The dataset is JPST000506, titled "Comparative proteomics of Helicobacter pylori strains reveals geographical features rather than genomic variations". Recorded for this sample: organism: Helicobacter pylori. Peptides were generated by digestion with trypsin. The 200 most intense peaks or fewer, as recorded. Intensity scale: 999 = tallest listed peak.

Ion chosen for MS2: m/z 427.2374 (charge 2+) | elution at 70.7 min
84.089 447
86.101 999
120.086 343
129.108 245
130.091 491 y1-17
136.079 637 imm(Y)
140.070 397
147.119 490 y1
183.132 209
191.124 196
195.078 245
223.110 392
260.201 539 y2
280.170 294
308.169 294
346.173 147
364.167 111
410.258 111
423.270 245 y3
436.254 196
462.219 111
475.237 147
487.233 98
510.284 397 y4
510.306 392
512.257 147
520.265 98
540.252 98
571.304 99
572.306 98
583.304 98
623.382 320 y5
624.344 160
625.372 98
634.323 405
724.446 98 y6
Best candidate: ETLSYLK, confident
Molecular formula: C39H64N8O13
Precursor error: +1.1 ppm
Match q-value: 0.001
Observed mass: 852.460 Da